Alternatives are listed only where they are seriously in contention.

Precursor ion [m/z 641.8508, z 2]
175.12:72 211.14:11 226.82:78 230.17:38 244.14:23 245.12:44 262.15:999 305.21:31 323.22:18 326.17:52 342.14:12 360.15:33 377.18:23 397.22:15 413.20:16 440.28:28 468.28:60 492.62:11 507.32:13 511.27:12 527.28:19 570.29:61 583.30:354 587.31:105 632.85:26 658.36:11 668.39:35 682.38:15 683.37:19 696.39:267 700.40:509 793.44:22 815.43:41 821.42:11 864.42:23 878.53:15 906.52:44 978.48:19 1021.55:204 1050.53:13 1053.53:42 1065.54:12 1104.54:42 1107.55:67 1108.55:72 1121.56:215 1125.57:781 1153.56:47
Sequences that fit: {"[+304.2071]-YDLPIDSR": 0.99}
PTMs: a TMTpro tag on the N-terminus; Error: -1.5 ppm; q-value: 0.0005; Protein: Putative secreted nuclease (Bd3507, Q6MHN3); Residues: 234-241; Observed mass: 1281.687 Da; Order taken from the database: none
Peak identities: 175.12 = y1, 211.14 = int. LP, 244.14 = y2-H2O, 245.12 = y2-NH3, 262.15 = y2, 305.21 = cleaved tag, 326.17 = int. DLP, 360.15 = y3-NH3, 377.18 = y3, 413.20 = int. PIDS, 440.28 = a1, 468.28 = b1, 570.29 = y5-NH3, 583.30 = b2, 587.31 = y5, 632.85 = prec-H2O++, 668.39 = a3, 682.38 = y6-H2O, 683.37 = y6-NH3, 696.39 = b3, 700.40 = y6, 793.44 = b4, 815.43 = y7, 878.53 = a5, 906.52 = b5, 1021.55 = b6

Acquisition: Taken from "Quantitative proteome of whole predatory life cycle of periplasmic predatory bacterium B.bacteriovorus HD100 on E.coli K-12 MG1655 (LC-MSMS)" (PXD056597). organism=Bdellovibrio bacteriovorus HD100. Protease used: trypsin. Acquisition instrument: Orbitrap Fusion Lumos.